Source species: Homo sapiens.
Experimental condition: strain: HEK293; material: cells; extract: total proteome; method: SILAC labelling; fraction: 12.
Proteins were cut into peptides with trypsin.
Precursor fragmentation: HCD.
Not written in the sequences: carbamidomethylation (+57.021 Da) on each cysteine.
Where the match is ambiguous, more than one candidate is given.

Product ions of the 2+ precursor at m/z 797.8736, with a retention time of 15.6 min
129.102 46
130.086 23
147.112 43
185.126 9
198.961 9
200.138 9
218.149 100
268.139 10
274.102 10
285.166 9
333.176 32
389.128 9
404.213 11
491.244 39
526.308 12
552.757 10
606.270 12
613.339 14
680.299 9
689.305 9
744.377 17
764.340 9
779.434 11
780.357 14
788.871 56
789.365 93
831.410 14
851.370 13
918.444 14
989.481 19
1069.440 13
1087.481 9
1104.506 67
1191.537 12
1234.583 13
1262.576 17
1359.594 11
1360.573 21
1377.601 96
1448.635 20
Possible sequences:
1) QRQLSMSSADSADAK (99%)
Calculated mass: 1593.7417 Da | Mass error: -5.7 ppm | Share of listed intensity explained: 96% | Protein's organism: Homo sapiens | Order taken from the database: Q1-R2, Q3-L4
Ions assigned:
129.102 46 y1-H2O
130.086 23 y1-NH3
147.112 43 y1
185.126 9 unknown
198.961 9 unknown
200.138 9 y2-H2O
218.149 100 y2
268.139 10 b2-NH3
274.102 10 int(SAD)
285.166 9 b2
333.176 32 y3
389.128 9 int(DSAD)
404.213 11 y4
491.244 39 y5
526.308 12 b4
552.757 10 b10++
606.270 12 y6
613.339 14 b5
680.299 9 b13-H2O++
689.305 9 b13++
744.377 17 b6
764.340 9 y8
779.434 11 unknown
780.357 14 unknown
788.871 56 precursor-H2O++
789.365 93 precursor-NH3++
831.410 14 b7
851.370 13 y9
918.444 14 b8
989.481 19 b9
1069.440 13 y11
1087.481 9 b10-NH3
1104.506 67 b10
1191.537 12 b11
1234.583 13 a12
1262.576 17 b12
1359.594 11 b13-H2O
1360.573 21 b13-NH3
1377.601 96 b13
1448.635 20 b14